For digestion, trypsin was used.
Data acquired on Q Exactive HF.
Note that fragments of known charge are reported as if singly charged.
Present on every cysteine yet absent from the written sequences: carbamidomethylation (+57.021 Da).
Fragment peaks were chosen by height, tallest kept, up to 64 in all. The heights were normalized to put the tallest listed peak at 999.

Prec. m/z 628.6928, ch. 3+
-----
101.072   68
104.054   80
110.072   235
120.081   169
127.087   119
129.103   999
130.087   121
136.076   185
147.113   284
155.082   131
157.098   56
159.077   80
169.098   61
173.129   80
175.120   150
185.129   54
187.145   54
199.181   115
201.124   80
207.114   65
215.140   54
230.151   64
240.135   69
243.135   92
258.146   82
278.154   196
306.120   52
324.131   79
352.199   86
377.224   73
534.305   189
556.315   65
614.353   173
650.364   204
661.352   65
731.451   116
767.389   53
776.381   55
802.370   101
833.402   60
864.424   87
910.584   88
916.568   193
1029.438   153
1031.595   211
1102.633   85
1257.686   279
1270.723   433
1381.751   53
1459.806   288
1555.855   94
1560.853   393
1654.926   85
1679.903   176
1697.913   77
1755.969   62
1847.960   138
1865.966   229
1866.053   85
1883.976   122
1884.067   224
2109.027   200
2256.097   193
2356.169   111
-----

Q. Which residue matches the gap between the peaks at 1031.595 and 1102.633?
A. gap=71.038; residue=alanine (A); residue mass=71.037

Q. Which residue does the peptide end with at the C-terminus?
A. K (lysine).

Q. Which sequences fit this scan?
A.
1. KTVGVEPAADGKGVVVVMK | 99%

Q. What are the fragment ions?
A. [(104.054, "imm. M"), (129.103, "y1-H2O"), (130.087, "y1-NH3"), (147.113, "y1"), (230.151, "b2"), (240.135, "int PAA"), (258.146, "int TVG"), (278.154, "y2"), (377.224, "y3"), (614.353, "b6"), (731.451, "y7"), (916.568, "y9"), (1031.595, "y10"), (1102.633, "y11"), (1270.723, "y13"), (1381.751, "y14-H2O"), (1555.855, "y16"), (1654.926, "y17"), (1755.969, "y18"), (1884.067, "precursor")]

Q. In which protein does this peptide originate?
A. Large ribosomal subunit protein eL28 (Rpl28, P41105), residues 47 to 65.

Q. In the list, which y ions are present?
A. y1, y2, y3, y7, y9, y10, y11, y13, y16, y17 and y18.

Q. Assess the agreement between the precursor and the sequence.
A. The theoretical value, m/z 628.6923, yields a relative error of +0.8 ppm.